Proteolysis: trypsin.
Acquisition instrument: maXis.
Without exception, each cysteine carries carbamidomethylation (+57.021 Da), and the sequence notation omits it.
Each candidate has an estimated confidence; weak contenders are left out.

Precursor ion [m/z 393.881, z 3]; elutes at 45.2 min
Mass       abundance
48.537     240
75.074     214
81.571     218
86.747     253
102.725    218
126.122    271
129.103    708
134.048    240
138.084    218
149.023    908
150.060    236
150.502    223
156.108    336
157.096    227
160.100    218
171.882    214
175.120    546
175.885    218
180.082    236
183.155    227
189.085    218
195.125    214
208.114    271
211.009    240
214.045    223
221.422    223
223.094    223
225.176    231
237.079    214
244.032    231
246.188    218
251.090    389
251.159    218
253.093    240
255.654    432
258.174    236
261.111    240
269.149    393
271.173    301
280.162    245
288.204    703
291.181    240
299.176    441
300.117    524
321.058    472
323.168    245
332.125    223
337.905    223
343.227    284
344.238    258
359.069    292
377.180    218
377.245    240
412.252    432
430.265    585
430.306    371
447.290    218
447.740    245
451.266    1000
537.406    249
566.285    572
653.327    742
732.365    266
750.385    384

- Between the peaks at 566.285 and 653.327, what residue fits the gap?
  The match is serine (S): gap 87.042, residue mass 87.032.

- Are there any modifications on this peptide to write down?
  No, nothing to report.

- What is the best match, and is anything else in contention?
  1. STKLPSDYLR	confident, 99%

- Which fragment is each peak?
  y3+	451.266
y5+	653.327
y2+	288.204
b4+	430.265
y4+	566.285
y1+	175.120
PSD internal	300.117
b3-H2O+	299.176
b5-NH3++	255.654
b4-H2O+	412.252
y6+	750.385
y2-NH3+	271.173
y6-H2O+	732.365
b2+	189.085

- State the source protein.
  Pre-mRNA-splicing factor SPF27 (CHLRE_17g697350v5, A0A2K3CNP4), residues 58 to 67.

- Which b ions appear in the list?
  b2 and b4.